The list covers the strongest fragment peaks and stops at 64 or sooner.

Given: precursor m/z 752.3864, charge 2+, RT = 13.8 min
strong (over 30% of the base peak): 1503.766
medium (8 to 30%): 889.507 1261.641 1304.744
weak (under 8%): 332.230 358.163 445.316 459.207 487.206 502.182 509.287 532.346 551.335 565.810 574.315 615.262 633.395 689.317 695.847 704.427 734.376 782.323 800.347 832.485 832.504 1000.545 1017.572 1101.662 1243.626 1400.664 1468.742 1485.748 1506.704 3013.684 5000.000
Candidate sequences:
1) LEDEQGQATSLGKK (firm)
Monoisotopic mass: 1502.7577 Da | Mass error: +0.4 ppm | Intensity explained: 77% | Bond coverage: 11 of 13
Assignments: y3 (332.230) | b3 (358.163) | y4 (445.316) | a4 (459.207) | b4 (487.206) | internal EDEQ (502.182) | y10^2 (509.287) | y5 (532.346) | b5 (615.262) | y6 (633.395) | y13^2 (695.847) | y7 (704.427) | b7-H2O (782.323) | b7 (800.347) | y8 (832.485) | y9 (889.507) | y10-NH3 (1000.545) | y10 (1017.572) | y12-H2O (1243.626) | y12 (1261.641) | precursor (1503.766)

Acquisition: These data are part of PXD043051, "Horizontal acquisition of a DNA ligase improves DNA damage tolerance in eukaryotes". The origin of the sample is Adineta vaga. The protein sample was treated with trypsin for digestion. The instrument used was timsTOF Pro.